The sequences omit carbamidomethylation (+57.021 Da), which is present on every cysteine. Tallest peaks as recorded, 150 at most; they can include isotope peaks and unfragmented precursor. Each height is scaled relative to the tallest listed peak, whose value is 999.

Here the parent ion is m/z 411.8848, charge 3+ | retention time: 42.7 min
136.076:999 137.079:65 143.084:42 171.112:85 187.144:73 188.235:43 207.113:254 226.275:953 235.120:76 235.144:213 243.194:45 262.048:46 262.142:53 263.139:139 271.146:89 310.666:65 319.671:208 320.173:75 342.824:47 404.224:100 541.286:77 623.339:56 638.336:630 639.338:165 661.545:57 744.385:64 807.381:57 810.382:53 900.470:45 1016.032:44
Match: YAVYVPHTAGR [probable]
PTMs: none
Chemical formula: C57H84N16O15
Calculated mass: 1232.6302 Da
Precursor mass error: +1.9 ppm
Matched intensity: 68%
Precursor neutral mass: 1232.633 Da
Identified fragments:
404.22 y4
541.29 y5
271.15 y5 2+
638.34 y6
319.67 y6 2+
900.47 y8
262.14 y5-H2O 2+
310.67 y6-H2O 2+
207.11 a2
171.11 AV internal
235.12 PH internal
235.14 VY-CO internal
263.14 VY internal
136.08 imm Y
137.08 imm Y isotope
320.17 y6 2+ isotope
639.34 y6 isotope

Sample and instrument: Organisms in this study: Synechocystis sp. PCC 6803 and Chlamydomonas reinhardtii. The sample: extract: co-immunoprecipitation eluate, in-gel trypsin digest. Enzyme: trypsin. Precursors were fragmented using HCD.